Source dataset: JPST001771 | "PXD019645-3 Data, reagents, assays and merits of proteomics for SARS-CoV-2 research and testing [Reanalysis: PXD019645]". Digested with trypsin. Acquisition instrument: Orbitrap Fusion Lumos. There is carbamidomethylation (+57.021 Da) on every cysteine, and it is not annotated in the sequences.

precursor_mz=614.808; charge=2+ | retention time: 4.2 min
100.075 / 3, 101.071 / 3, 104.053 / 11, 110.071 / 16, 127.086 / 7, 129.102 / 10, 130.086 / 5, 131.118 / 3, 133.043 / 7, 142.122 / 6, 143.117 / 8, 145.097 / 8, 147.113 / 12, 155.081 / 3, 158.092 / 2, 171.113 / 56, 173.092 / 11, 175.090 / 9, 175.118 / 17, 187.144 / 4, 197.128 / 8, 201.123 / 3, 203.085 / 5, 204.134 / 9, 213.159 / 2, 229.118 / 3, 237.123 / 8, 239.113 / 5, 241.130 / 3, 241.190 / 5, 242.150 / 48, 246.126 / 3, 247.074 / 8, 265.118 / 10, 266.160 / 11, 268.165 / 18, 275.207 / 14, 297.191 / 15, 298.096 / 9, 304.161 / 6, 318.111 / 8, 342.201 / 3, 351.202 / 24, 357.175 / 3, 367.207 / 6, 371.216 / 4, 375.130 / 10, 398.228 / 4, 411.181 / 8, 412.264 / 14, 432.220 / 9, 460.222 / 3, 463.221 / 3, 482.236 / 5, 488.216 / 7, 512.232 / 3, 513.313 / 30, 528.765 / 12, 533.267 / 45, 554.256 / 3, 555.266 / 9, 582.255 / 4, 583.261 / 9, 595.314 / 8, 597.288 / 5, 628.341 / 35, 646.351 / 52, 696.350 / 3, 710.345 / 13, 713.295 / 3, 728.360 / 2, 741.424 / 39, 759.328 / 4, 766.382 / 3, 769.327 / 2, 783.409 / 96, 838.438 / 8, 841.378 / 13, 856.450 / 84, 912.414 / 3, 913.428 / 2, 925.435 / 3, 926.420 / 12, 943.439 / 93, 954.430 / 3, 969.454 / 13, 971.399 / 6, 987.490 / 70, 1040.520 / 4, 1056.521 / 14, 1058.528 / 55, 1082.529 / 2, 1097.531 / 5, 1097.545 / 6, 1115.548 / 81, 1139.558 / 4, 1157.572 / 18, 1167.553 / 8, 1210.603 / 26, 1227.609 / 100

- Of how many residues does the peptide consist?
  Residues: 10.

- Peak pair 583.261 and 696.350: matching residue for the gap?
  Difference 113.089, in line with leucine or isoleucine (L/I) (residue mass 113.084).

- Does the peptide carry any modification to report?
  No, nothing to report.

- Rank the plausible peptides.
  ATLCHLTQER - 0.99

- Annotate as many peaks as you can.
  175.118 (y1) | 304.161 (y2) | 432.220 (y3) | 533.267 (y4) | 646.351 (y5) | 783.409 (y6) | 943.439 (y7) | 1056.521 (y8) | 528.765 (y8(2+)) | 1157.572 (y9) | 173.092 (b2) | 583.261 (b5) | 696.350 (b6) | 158.092 (y1-NH3) | 628.341 (y5-H2O) | 766.382 (y6-NH3) | 925.435 (y7-H2O) | 926.420 (y7-NH3) | 463.221 (y7-H2O(2+)) | 1139.558 (y9-H2O) | 155.081 (b2-H2O) | 268.165 (b3-H2O) | 145.097 (a2) | 555.266 (a5) | 411.181 (int(LCH)) | 101.071 (imm(Q)) | 110.071 (imm(H)) | 133.043 (imm(C(cam)))

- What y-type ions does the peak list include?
  y1, y2, y3, y4, y5, y6, y7, y8 and y9.

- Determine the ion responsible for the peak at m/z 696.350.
  m/z 696.350: b6, the first 6 residues (ATLCHL), charge 1+.

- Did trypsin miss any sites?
  No.

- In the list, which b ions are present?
  b2, b5 and b6.